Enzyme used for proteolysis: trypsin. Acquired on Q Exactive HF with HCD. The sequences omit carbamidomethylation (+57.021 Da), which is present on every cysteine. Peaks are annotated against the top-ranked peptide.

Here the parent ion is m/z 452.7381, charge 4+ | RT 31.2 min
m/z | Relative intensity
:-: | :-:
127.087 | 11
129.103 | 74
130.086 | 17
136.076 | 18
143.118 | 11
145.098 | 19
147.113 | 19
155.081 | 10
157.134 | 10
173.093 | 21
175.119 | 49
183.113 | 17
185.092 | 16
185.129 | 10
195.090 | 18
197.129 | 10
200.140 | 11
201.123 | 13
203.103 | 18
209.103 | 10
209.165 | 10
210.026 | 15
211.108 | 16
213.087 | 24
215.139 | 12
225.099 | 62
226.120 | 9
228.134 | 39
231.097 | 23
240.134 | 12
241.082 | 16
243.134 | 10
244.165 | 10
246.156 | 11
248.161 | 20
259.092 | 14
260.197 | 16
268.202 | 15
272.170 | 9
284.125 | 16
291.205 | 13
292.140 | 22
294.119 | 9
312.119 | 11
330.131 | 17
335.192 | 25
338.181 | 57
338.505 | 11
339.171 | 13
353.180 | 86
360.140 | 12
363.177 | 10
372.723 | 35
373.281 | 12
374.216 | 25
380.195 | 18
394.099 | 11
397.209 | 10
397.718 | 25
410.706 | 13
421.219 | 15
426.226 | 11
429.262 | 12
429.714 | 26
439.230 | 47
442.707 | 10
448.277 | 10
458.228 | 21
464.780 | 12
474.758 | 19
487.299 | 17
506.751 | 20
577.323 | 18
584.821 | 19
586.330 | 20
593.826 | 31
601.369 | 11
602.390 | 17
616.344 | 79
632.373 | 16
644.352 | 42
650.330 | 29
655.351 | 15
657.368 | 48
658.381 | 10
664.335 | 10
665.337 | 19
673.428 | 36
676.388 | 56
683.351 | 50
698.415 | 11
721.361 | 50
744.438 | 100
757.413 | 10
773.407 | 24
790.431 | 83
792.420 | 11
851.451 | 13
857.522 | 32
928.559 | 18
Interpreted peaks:
129.103 y1-H2O
130.086 y1-NH3
147.113 y1
225.099 b2
338.181 b3
397.718 y7-CH4SO++
421.219 b4-H2O
426.226 y8-CH4SO++
429.714 y7++
439.230 b4
458.228 y8++
506.751 y9++
586.330 y5-CH4SO
650.330 y5
655.351 a6
657.368 y6-CH4SO
665.337 b6-H2O
683.351 b6
721.361 y6
792.420 y14++
851.451 y8-CH4SO
Leading candidate: SHLTPFLPGHAAM(+15.99)ERK 99%
Modified residues: oxidation on M13
Elemental formula: C80H126N24O22S
Theoretical neutral mass: 1806.9199 Da
Stretches of unproven order: S1-H2, P5-F6, A12-R15